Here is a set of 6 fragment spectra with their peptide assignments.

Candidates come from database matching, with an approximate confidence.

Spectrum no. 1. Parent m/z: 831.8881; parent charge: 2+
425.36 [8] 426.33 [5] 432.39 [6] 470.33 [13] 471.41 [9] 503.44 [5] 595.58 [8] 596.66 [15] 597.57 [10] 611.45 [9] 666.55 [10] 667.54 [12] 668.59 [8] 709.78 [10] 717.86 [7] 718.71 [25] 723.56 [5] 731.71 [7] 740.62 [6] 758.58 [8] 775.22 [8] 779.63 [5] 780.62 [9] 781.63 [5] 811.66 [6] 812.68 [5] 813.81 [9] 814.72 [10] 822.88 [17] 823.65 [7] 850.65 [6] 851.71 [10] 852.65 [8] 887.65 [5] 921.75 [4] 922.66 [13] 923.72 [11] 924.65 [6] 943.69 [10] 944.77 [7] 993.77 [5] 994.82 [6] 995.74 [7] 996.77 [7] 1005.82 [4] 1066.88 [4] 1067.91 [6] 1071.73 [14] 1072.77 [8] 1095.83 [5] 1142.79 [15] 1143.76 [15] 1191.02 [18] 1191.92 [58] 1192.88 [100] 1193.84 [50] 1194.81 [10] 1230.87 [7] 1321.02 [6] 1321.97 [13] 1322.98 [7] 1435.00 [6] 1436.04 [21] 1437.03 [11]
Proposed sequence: EDYLAQNAFSVYDK - strong, 90%
Marked peaks:
425.36 [8][y3] 426.33 [5][?] 432.39 [6][?] 470.33 [13][?] 471.41 [9][?] 503.44 [5][b4-H2O] 595.58 [8][?] 596.66 [15][?] 597.57 [10][?] 611.45 [9][y5] 666.55 [10][?] 667.54 [12][?] 668.59 [8][?] 709.78 [10][?] 717.86 [7][?] 718.71 [25][?] 723.56 [5][?] 731.71 [7][?] 740.62 [6][y6-H2O] 758.58 [8][y6] 775.22 [8][?] 779.63 [5][?] 780.62 [9][?] 781.63 [5][?] 811.66 [6][y7-H2O] 812.68 [5][?] 813.81 [9][?] 814.72 [10][?] 822.88 [17][prec-H2O++] 823.65 [7][?] 850.65 [6][?] 851.71 [10][?] 852.65 [8][?] 887.65 [5][b8-H2O] 921.75 [4][?] 922.66 [13][?] 923.72 [11][?] 924.65 [6][?] 943.69 [10][y8] 944.77 [7][y8 isotope] 993.77 [5][?] 994.82 [6][?] 995.74 [7][?] 996.77 [7][?] 1005.82 [4][?] 1066.88 [4][?] 1067.91 [6][?] 1071.73 [14][y9] 1072.77 [8][y9 isotope] 1095.83 [5][?] 1142.79 [15][y10] 1143.76 [15][?] 1191.02 [18][?] 1191.92 [58][?] 1192.88 [100][?] 1193.84 [50][?] 1194.81 [10][?] 1230.87 [7][?] 1321.02 [6][?] 1321.97 [13][?] 1322.98 [7][?] 1435.00 [6][?] 1436.04 [21][?] 1437.03 [11][?]

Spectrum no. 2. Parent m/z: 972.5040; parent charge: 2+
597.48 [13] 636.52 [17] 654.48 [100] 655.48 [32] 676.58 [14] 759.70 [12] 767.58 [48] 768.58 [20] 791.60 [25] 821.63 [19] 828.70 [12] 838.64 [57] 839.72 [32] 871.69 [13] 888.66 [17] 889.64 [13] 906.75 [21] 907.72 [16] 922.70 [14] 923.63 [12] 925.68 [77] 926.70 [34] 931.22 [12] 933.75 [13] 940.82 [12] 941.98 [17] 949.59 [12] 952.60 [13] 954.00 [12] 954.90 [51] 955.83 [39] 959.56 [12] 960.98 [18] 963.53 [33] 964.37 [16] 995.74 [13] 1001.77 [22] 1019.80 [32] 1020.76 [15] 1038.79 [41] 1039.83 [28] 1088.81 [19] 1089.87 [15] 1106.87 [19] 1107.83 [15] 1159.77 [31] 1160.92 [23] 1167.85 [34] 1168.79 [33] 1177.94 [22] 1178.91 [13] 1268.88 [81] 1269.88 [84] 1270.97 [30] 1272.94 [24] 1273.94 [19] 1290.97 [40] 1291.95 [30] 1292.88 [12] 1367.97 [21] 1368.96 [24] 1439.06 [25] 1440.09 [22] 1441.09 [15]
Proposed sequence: IFSSAAVTELSALGTDAYK - very strong, 99%
Marked peaks:
597.48 [13][y5] 636.52 [17][y6-H2O] 654.48 [100][y6] 655.48 [32][y6 isotope] 676.58 [14][b7] 759.70 [12][b8-H2O] 767.58 [48][y7] 768.58 [20][y7 isotope] 791.60 [25][?] 821.63 [19][y8-NH3] 828.70 [12][?] 838.64 [57][y8] 839.72 [32][y8 isotope] 871.69 [13][?] 888.66 [17][b9-H2O] 889.64 [13][?] 906.75 [21][b9] 907.72 [16][?] 922.70 [14][?] 923.63 [12][?] 925.68 [77][y9] 926.70 [34][y9 isotope] 931.22 [12][?] 933.75 [13][?] 940.82 [12][?] 941.98 [17][?] 949.59 [12][?] 952.60 [13][?] 954.00 [12][?] 954.90 [51][?] 955.83 [39][?] 959.56 [12][?] 960.98 [18][?] 963.53 [33][prec-H2O++] 964.37 [16][?] 995.74 [13][?] 1001.77 [22][b10-H2O] 1019.80 [32][b10] 1020.76 [15][?] 1038.79 [41][y10] 1039.83 [28][y10 isotope] 1088.81 [19][b11-H2O] 1089.87 [15][b11-H2O isotope] 1106.87 [19][b11] 1107.83 [15][b11 isotope] 1159.77 [31][b12-H2O] 1160.92 [23][b12-H2O isotope] 1167.85 [34][y11] 1168.79 [33][?] 1177.94 [22][b12] 1178.91 [13][b12 isotope] 1268.88 [81][y12] 1269.88 [84][?] 1270.97 [30][?] 1272.94 [24][b13-H2O] 1273.94 [19][b13-H2O isotope] 1290.97 [40][b13] 1291.95 [30][b13 isotope] 1292.88 [12][?] 1367.97 [21][y13] 1368.96 [24][?] 1439.06 [25][y14] 1440.09 [22][y14 isotope] 1441.09 [15][?]

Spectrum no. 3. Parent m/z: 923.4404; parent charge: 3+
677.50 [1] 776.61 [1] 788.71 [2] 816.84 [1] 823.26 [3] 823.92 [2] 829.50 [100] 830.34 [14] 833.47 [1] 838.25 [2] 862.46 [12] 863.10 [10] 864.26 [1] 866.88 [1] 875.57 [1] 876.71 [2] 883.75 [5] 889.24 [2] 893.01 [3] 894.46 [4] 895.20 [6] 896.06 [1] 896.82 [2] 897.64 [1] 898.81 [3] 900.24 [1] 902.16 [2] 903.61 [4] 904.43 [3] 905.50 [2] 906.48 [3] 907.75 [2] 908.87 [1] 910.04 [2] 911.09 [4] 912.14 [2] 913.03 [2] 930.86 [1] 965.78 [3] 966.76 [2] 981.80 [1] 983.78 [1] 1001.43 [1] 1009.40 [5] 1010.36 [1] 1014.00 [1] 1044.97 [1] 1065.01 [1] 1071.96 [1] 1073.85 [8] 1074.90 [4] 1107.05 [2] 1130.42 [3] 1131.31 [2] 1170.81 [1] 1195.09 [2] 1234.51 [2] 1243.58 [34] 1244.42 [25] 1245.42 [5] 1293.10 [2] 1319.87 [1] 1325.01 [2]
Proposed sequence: LAVPEIESAAPDSMHATDATLEDTQR - strong, 90%
Marked peaks:
677.50 [1][?] 776.61 [1][?] 788.71 [2][?] 816.84 [1][?] 823.26 [3][?] 823.92 [2][?] 829.50 [100][y23+++] 830.34 [14][?] 833.47 [1][?] 838.25 [2][?] 862.46 [12][y7] 863.10 [10][?] 864.26 [1][?] 866.88 [1][?] 875.57 [1][?] 876.71 [2][?] 883.75 [5][?] 889.24 [2][?] 893.01 [3][?] 894.46 [4][y16++] 895.20 [6][?] 896.06 [1][?] 896.82 [2][?] 897.64 [1][?] 898.81 [3][?] 900.24 [1][?] 902.16 [2][?] 903.61 [4][?] 904.43 [3][?] 905.50 [2][?] 906.48 [3][?] 907.75 [2][?] 908.87 [1][?] 910.04 [2][?] 911.09 [4][?] 912.14 [2][?] 913.03 [2][?] 930.86 [1][?] 965.78 [3][?] 966.76 [2][?] 981.80 [1][?] 983.78 [1][?] 1001.43 [1][?] 1009.40 [5][?] 1010.36 [1][?] 1014.00 [1][?] 1044.97 [1][?] 1065.01 [1][?] 1071.96 [1][?] 1073.85 [8][?] 1074.90 [4][?] 1107.05 [2][?] 1130.42 [3][?] 1131.31 [2][?] 1170.81 [1][?] 1195.09 [2][?] 1234.51 [2][?] 1243.58 [34][?] 1244.42 [25][?] 1245.42 [5][?] 1293.10 [2][?] 1319.87 [1][?] 1325.01 [2][?]

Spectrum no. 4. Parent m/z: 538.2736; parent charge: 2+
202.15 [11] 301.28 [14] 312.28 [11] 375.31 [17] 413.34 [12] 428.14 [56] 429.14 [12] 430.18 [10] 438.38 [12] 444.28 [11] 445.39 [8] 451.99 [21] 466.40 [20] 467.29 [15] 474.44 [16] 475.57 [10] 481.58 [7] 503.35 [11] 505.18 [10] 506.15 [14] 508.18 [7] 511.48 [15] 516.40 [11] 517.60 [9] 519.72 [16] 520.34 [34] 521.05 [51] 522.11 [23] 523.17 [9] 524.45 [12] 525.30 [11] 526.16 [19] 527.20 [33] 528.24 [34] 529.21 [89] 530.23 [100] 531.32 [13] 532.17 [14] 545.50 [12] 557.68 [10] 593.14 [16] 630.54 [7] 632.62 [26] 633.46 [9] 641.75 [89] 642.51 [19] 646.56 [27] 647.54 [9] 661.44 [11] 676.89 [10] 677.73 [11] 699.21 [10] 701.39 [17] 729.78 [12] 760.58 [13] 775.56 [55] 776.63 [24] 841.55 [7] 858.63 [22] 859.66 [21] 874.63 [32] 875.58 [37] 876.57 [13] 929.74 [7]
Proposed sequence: LSDQSAVEAR - very strong, 99%
Marked peaks:
202.15 [11][?] 301.28 [14][?] 312.28 [11][?] 375.31 [17][y3] 413.34 [12][?] 428.14 [56][?] 429.14 [12][?] 430.18 [10][?] 438.38 [12][y8++] 444.28 [11][b4] 445.39 [8][?] 451.99 [21][?] 466.40 [20][?] 467.29 [15][?] 474.44 [16][y4] 475.57 [10][?] 481.58 [7][?] 503.35 [11][?] 505.18 [10][?] 506.15 [14][?] 508.18 [7][?] 511.48 [15][?] 516.40 [11][?] 517.60 [9][?] 519.72 [16][?] 520.34 [34][?] 521.05 [51][?] 522.11 [23][?] 523.17 [9][?] 524.45 [12][?] 525.30 [11][?] 526.16 [19][?] 527.20 [33][?] 528.24 [34][?] 529.21 [89][prec-H2O++] 530.23 [100][prec-NH3++] 531.32 [13][?] 532.17 [14][?] 545.50 [12][y5] 557.68 [10][?] 593.14 [16][?] 630.54 [7][?] 632.62 [26][?] 633.46 [9][?] 641.75 [89][?] 642.51 [19][?] 646.56 [27][?] 647.54 [9][?] 661.44 [11][?] 676.89 [10][?] 677.73 [11][?] 699.21 [10][?] 701.39 [17][b7] 729.78 [12][?] 760.58 [13][y7] 775.56 [55][?] 776.63 [24][?] 841.55 [7][?] 858.63 [22][?] 859.66 [21][?] 874.63 [32][?] 875.58 [37][y8] 876.57 [13][y8 isotope] 929.74 [7][?]

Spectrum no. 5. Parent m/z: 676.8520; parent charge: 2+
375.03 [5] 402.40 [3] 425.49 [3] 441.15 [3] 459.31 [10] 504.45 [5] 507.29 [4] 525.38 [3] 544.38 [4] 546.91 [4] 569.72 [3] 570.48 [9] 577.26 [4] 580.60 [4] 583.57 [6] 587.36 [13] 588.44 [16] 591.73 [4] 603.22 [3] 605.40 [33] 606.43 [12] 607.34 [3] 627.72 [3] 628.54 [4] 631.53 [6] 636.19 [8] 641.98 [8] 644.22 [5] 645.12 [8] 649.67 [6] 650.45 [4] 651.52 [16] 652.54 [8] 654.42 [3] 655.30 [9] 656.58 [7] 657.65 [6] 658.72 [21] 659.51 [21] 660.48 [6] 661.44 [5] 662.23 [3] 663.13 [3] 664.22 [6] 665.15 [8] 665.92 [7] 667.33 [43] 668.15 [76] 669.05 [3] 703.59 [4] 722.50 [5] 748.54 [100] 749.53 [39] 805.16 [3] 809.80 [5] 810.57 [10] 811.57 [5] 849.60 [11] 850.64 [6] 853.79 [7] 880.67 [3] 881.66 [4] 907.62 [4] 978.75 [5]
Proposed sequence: LFNETPPPPGQR - strong, 90%
Marked peaks:
375.03 [5][?] 402.40 [3][?] 425.49 [3][?] 441.15 [3][?] 459.31 [10][?] 504.45 [5][b4] 507.29 [4][?] 525.38 [3][?] 544.38 [4][?] 546.91 [4][?] 569.72 [3][?] 570.48 [9][?] 577.26 [4][?] 580.60 [4][?] 583.57 [6][?] 587.36 [13][b5-H2O] 588.44 [16][b5-NH3] 591.73 [4][?] 603.22 [3][?] 605.40 [33][b5] 606.43 [12][b5 isotope] 607.34 [3][?] 627.72 [3][?] 628.54 [4][?] 631.53 [6][?] 636.19 [8][?] 641.98 [8][?] 644.22 [5][?] 645.12 [8][?] 649.67 [6][?] 650.45 [4][?] 651.52 [16][y6] 652.54 [8][y6 isotope] 654.42 [3][?] 655.30 [9][?] 656.58 [7][?] 657.65 [6][?] 658.72 [21][?] 659.51 [21][?] 660.48 [6][?] 661.44 [5][?] 662.23 [3][?] 663.13 [3][?] 664.22 [6][?] 665.15 [8][?] 665.92 [7][?] 667.33 [43][?] 668.15 [76][prec-H2O++] 669.05 [3][?] 703.59 [4][?] 722.50 [5][?] 748.54 [100][y7] 749.53 [39][y7 isotope] 805.16 [3][?] 809.80 [5][?] 810.57 [10][?] 811.57 [5][?] 849.60 [11][y8] 850.64 [6][y8 isotope] 853.79 [7][?] 880.67 [3][?] 881.66 [4][?] 907.62 [4][?] 978.75 [5][y9]

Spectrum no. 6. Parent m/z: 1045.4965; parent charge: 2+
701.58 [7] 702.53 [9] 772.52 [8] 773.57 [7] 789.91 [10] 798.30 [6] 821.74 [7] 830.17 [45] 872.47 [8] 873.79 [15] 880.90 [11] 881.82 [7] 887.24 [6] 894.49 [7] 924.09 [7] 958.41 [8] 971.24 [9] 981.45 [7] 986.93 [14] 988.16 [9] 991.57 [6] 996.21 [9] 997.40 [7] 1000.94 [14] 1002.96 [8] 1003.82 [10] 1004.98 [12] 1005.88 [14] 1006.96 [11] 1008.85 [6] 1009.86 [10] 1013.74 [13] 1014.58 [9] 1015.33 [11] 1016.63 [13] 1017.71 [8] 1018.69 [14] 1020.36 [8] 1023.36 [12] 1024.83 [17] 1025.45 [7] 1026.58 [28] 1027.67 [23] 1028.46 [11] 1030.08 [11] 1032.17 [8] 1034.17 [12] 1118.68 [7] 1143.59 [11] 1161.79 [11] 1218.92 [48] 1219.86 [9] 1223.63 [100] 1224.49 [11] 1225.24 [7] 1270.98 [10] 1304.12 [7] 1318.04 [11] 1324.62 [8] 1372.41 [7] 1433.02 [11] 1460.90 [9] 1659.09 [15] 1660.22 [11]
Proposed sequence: NETSPEDVGGM[Oxidation]NAAAGILTAR - very strong, 99%
Marked peaks:
701.58 [7][y7] 702.53 [9][?] 772.52 [8][?] 773.57 [7][?] 789.91 [10][?] 798.30 [6][?] 821.74 [7][?] 830.17 [45][y17++] 872.47 [8][b8] 873.79 [15][y18++] 880.90 [11][?] 881.82 [7][?] 887.24 [6][?] 894.49 [7][?] 924.09 [7][y19++] 958.41 [8][?] 971.24 [9][?] 981.45 [7][?] 986.93 [14][?] 988.16 [9][?] 991.57 [6][?] 996.21 [9][?] 997.40 [7][?] 1000.94 [14][?] 1002.96 [8][?] 1003.82 [10][?] 1004.98 [12][?] 1005.88 [14][?] 1006.96 [11][?] 1008.85 [6][?] 1009.86 [10][?] 1013.74 [13][?] 1014.58 [9][?] 1015.33 [11][?] 1016.63 [13][?] 1017.71 [8][?] 1018.69 [14][?] 1020.36 [8][?] 1023.36 [12][?] 1024.83 [17][?] 1025.45 [7][?] 1026.58 [28][?] 1027.67 [23][?] 1028.46 [11][?] 1030.08 [11][?] 1032.17 [8][?] 1034.17 [12][?] 1118.68 [7][?] 1143.59 [11][?] 1161.79 [11][y12] 1218.92 [48][y13] 1219.86 [9][y13 isotope] 1223.63 [100][?] 1224.49 [11][?] 1225.24 [7][?] 1270.98 [10][?] 1304.12 [7][?] 1318.04 [11][y14] 1324.62 [8][?] 1372.41 [7][?] 1433.02 [11][y15] 1460.90 [9][b15] 1659.09 [15][y17] 1660.22 [11][y17 isotope]

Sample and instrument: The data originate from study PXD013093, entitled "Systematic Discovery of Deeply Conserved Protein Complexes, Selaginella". Derived from Selaginella moellendorffii. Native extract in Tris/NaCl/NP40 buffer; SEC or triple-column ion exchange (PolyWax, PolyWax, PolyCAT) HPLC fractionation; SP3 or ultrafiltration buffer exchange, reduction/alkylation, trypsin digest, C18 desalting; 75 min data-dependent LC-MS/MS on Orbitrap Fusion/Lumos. Protein cleavage by trypsin. Tandem mass spectra were obtained on Orbitrap Fusion Lumos. Expect fragment mass errors of up to 0.5 m/z.